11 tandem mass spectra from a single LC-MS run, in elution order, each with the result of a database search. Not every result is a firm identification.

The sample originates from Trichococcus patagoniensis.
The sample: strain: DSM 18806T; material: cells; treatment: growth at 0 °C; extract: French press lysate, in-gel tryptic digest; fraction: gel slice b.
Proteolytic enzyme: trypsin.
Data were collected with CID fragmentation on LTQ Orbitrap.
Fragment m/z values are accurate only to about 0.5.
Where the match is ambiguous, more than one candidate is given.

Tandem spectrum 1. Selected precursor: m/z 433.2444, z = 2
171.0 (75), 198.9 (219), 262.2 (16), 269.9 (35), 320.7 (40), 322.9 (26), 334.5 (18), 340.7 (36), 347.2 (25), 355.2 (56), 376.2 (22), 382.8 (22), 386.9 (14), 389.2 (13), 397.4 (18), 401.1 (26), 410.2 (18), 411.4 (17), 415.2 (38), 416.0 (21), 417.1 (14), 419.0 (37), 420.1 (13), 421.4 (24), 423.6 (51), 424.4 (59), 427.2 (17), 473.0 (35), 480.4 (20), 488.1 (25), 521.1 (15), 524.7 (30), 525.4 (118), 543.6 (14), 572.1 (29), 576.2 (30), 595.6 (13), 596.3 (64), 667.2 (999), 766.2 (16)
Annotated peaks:
- y4+, 525.4
- y5+, 596.3
- y6+, 667.2
- b2+, 198.9
- b3+, 269.9
- b4-H2O+, 322.9
- a2+, 171.0
Candidate: VVAAYQSK (0.95)
PTMs: none | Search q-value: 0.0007 | Species: Trichococcus patagoniensis

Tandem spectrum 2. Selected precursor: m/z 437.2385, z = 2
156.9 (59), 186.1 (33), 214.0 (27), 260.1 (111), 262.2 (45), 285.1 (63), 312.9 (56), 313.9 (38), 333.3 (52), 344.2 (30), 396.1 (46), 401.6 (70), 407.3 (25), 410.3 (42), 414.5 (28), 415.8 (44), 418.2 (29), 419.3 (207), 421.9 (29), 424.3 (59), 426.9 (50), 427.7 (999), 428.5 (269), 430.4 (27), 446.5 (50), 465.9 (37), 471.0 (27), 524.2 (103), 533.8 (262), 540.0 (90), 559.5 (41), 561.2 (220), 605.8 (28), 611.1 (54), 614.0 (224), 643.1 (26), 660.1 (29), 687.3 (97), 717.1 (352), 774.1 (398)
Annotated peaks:
- y2+, 260.1
- y5+, 561.2
- y6+, 660.1
- y7+, 717.1
- y8+, 774.1
- b2+, 156.9
- b3+, 214.0
- b4+, 312.9
- b7+, 614.0
- y6-NH3+, 643.1
- a3+, 186.1
- a4+, 285.1
Candidate: VGGVDADIK (0.99)
PTMs: none | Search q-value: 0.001 | Species: Trichococcus patagoniensis

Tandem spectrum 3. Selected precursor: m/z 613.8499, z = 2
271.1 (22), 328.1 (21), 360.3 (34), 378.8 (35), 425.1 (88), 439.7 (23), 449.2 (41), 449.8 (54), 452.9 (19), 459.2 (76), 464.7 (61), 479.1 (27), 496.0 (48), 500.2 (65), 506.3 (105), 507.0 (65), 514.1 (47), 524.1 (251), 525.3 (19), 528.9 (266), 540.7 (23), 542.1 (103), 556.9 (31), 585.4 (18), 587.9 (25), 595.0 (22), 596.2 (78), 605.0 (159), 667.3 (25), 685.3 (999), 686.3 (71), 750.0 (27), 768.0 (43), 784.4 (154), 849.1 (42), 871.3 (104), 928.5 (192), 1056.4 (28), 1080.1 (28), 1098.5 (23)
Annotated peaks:
- y3+, 360.3
- y4+, 459.2
- y6+, 685.3
- y7+, 784.4
- y8+, 871.3
- y9+, 928.5
- y9++, 464.7
- y10++, 500.2
- y11+, 1056.4
- y11++, 528.9
- b7+, 542.1
- y6-H2O+, 667.3
- b6-H2O+, 425.1
- b7-H2O+, 524.1
- a4+, 271.1
- a5+, 328.1
- prec-H2O++, 605.0
- y6+ isotope, 686.3
Candidate: GLGAGSVPEVGRK (0.99)
PTMs: none | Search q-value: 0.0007 | Species: Trichococcus patagoniensis

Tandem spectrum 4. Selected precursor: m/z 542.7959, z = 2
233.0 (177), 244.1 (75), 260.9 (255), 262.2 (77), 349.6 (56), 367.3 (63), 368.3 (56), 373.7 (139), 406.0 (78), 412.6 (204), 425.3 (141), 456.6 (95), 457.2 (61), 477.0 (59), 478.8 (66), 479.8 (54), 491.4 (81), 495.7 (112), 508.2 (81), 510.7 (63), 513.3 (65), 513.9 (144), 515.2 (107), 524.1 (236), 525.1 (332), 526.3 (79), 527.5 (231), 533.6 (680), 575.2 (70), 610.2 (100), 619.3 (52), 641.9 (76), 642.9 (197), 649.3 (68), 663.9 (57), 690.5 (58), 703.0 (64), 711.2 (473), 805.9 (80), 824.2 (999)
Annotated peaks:
- y2+, 262.2
- y3+, 425.3
- y5+, 610.2
- y6+, 711.2
- y7+, 824.2
- y7++, 412.6
- b2+, 260.9
- b4-H2O+, 457.2
- a2+, 233.0
- prec-H2O++, 533.6
Candidate: LFLTNAYSR (0.99)
PTMs: none | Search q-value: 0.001 | Species: Trichococcus patagoniensis

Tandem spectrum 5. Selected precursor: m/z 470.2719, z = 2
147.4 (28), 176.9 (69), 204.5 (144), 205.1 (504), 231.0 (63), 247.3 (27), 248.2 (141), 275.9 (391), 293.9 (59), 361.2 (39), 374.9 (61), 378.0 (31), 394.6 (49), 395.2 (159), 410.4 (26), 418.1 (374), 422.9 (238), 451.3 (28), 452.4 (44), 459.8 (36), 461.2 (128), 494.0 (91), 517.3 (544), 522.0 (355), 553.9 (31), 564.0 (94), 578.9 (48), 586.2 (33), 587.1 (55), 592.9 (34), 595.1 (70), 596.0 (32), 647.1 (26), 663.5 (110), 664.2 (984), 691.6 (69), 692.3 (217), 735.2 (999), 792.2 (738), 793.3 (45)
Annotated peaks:
- y2+, 248.2
- y3+, 361.2
- y4+, 418.1
- y5+, 517.3
- y6+, 664.2
- y7+, 735.2
- y8+, 792.2
- b2+, 205.1
- b3+, 275.9
- b4+, 422.9
- b5+, 522.0
- b6+, 578.9
- b7+, 692.3
- y2-NH3+, 231.0
- y6-NH3+, 647.1
- a2+, 176.9
- a5+, 494.0
- prec-H2O++, 461.2
Candidate: FGAFVGITK (0.99)
PTMs: none | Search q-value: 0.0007 | Species: Trichococcus patagoniensis

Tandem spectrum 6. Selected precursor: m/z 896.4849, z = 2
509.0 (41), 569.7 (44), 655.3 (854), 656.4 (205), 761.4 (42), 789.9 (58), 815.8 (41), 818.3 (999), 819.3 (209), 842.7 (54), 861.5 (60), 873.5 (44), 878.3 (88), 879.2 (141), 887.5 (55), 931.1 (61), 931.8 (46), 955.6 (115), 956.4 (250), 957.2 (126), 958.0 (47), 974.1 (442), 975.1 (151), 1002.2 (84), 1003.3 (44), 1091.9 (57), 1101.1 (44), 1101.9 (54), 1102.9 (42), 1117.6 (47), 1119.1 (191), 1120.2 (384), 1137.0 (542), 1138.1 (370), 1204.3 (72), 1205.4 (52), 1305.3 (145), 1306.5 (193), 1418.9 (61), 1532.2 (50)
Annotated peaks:
- y6+, 655.3
- y7+, 818.3
- y8+, 931.1
- y9+, 1002.2
- y11+, 1204.3
- y12+, 1305.3
- b8+, 789.9
- b10+, 974.1
- b11-H2O+, 1119.1
- b11-NH3+, 1120.2
- y6+ isotope, 656.4
- y7+ isotope, 819.3
- b10+ isotope, 975.1
- y9+ isotope, 1003.3
- y11+ isotope, 1205.4
Candidate: TANSLTSDAIYPGQILK (0.99)
PTMs: none | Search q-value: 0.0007 | Species: Trichococcus patagoniensis

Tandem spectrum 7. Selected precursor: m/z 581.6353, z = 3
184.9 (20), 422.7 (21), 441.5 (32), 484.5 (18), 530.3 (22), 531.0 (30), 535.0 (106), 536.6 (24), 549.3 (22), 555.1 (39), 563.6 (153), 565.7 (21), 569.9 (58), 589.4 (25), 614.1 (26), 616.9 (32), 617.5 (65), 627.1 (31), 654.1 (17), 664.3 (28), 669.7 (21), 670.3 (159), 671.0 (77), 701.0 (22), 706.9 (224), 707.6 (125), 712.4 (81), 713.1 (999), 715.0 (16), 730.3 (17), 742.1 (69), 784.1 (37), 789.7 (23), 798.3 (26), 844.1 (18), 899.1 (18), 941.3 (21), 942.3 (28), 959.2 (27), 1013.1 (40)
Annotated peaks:
- y7+, 844.1
- y7++, 422.7
- y8+, 959.2
- y9++, 536.6
- b5+, 614.1
- b6+, 671.0
- b7+, 784.1
- b8+, 899.1
- b9+, 1013.1
- b10++, 563.6
- y6-H2O+, 712.4
- y6-NH3+, 713.1
- b14-H2O++, 789.7
Candidate: IENQEGLDNIDEILK (0.90)
PTMs: none | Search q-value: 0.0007 | Species: Trichococcus patagoniensis

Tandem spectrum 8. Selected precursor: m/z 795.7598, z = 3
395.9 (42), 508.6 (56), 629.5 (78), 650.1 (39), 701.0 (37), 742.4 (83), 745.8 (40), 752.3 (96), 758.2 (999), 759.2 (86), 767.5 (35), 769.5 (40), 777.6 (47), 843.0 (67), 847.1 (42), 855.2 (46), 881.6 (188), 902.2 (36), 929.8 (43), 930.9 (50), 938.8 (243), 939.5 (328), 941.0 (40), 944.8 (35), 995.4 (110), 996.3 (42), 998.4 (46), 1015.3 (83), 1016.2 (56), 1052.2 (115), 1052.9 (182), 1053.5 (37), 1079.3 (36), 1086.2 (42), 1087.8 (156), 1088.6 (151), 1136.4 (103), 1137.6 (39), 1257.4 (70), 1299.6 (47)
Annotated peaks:
- y9+, 1015.3
- y12+, 1299.6
- y12++, 650.1
- y14++, 742.4
- y16++, 881.6
- y17++, 938.8
- y18++, 995.4
- y19++, 1052.9
- y20++, 1087.8
- y21++, 1136.4
- y21+++, 758.2
- b8+, 902.2
- b12+, 1257.4
- b16++, 843.0
- y9-NH3+, 998.4
- y17-H2O++, 929.8
- y21-H2O+++ or y21-NH3+++, 752.3
- y9+ isotope, 1016.2
Candidate: IPANIDYDAINGIANEAKQNLK (0.99)
PTMs: none | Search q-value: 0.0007 | Species: Trichococcus patagoniensis

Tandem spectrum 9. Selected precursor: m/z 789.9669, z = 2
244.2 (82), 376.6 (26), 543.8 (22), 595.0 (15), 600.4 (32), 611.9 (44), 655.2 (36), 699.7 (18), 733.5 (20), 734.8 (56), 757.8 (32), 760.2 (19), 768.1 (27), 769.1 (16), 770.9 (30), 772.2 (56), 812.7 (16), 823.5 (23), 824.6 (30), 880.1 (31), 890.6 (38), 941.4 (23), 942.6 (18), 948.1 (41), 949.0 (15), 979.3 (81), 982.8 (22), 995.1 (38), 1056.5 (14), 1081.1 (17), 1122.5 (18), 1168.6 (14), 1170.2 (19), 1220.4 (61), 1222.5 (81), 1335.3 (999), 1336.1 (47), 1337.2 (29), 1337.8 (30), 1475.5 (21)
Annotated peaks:
- y2+, 244.2
- y5+, 600.4
- y8+, 941.4
- y11+, 1222.5
- y11++, 611.9
- y12+, 1337.8
- b8+, 880.1
- b9+, 979.3
- b11+, 1220.4
- b12+, 1335.3
- y8+ isotope, 942.6
- b12+ isotope, 1336.1
Candidate: LQDPLAELVKIDPK (0.99)
PTMs: none | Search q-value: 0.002 | Species: Trichococcus patagoniensis

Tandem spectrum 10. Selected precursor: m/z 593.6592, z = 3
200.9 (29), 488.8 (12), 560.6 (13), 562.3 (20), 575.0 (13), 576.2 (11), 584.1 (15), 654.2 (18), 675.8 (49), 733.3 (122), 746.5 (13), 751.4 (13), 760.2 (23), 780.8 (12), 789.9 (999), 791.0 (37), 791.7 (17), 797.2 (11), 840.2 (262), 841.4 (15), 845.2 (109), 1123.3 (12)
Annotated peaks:
- y10++, 562.3
- y12++, 675.8
- y13++, 733.3
- y14++, 789.9
- y15++, 840.2
- b2+, 200.9
- b14++, 760.2
Candidate: VTLDNLFSSLKDGELK (0.90)
PTMs: none | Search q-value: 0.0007 | Species: Trichococcus patagoniensis

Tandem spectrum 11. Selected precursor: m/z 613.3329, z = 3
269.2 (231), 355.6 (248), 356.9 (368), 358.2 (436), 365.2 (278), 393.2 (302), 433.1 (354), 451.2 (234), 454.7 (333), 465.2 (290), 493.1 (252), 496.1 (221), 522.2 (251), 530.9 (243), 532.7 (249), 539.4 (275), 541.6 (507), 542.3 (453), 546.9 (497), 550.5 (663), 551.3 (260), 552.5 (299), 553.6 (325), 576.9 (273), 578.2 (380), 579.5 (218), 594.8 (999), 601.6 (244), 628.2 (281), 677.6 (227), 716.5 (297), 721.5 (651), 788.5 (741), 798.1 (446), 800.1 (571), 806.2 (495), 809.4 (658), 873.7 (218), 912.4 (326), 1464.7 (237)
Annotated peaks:
- y7+, 809.4
- y14++, 806.2
- b8++, 465.2
- b14++, 798.1
- b13-NH3+, 1464.7
Candidate: LITPFENITAMYSLPK (0.60)